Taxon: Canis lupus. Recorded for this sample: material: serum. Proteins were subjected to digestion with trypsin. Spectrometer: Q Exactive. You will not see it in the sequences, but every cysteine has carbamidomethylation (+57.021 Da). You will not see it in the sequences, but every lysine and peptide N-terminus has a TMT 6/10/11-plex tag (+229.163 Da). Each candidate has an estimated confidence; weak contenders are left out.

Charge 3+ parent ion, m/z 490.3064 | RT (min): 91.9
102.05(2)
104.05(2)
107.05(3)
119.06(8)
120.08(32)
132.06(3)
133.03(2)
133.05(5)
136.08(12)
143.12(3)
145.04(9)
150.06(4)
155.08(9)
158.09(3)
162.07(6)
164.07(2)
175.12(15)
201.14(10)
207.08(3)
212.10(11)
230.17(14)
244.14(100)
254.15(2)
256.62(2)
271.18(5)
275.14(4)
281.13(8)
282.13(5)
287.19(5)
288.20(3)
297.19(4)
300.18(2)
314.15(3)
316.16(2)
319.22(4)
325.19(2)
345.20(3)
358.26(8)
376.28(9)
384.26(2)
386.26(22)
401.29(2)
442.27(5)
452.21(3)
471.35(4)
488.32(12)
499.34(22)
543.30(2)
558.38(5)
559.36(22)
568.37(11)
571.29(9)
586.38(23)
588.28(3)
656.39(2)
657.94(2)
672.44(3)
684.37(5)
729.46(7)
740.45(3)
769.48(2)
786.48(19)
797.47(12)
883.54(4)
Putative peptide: GVLSPGGLASLLR [near certain]
Modifications: only the fixed ones | Molecular formula: C63[13C]4H118N17[15N]O18 | Monoisotopic mass: 1467.8976 Da | Error: -0.2 ppm | Explained intensity: 46% | Observed mass: 1467.897 Da
Annotation:
m/z 586.38: b4
m/z 499.34: b3
m/z 559.36: y5
m/z 386.26: b2
m/z 786.48: y8
m/z 175.12: y1
m/z 230.17: cleaved tag
m/z 488.32: y4
m/z 797.47: b7
m/z 212.10: internal-PGG
m/z 568.37: b4-18
m/z 358.26: a2
m/z 729.46: y7
m/z 287.19: b1
m/z 558.38: a4
m/z 271.18: y2-17
m/z 442.27: y9^2
m/z 883.54: y9
m/z 471.35: a3
m/z 672.44: y6
m/z 288.20: y2
m/z 740.45: b6
m/z 158.09: y1-17
m/z 769.48: a7
m/z 401.29: y3
m/z 325.19: internal-PGGL
m/z 384.26: y3-17